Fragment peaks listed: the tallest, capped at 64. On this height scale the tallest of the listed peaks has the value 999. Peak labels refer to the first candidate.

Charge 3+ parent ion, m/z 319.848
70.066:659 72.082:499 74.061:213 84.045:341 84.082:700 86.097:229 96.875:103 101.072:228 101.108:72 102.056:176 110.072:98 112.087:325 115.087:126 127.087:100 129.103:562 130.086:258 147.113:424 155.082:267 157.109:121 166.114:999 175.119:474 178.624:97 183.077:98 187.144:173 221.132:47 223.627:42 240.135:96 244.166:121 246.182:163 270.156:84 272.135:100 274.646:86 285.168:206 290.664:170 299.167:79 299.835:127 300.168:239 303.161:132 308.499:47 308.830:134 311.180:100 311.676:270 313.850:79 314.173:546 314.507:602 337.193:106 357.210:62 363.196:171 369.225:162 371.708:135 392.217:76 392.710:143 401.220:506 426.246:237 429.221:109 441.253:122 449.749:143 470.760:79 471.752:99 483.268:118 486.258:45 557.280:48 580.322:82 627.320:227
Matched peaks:
ion	m/z
imm V	72.082
imm Q-NH3	84.045
imm Q	101.072
imm R-NH3	112.087
y1-H2O+	157.109
y2++	166.114
y1+	175.119
b4++	221.132
y3++	223.627
b2+	285.168
parent-H2O+++	313.850
parent-NH3+++	314.173
parent-NH3+++ 13C	314.507
y6++	337.193
b7++	392.217
y7-NH3++	392.710
y7++	401.220
y3-NH3+	429.221
b4+	441.253
y5-NH3+	557.280
b6+	627.320
Proposed peptide: RQVGAN(+0.98)RR 98%
Mods: deamidation on N6
Theoretical neutral mass: 956.5264 Da
Share of listed intensity explained: 43%
Backbone bonds with an ion: 6 of 7
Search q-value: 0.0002
Measured neutral mass: 956.522 Da
Order not fixed by the main ion series: V3-G4

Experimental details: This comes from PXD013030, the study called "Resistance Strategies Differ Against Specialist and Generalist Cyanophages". Sample conditions: organism: Synechococcus; treatment: cyanophage infection. Protein digestion was performed with trypsin. The instrument in this experiment was Q Exactive; ions were fragmented by HCD.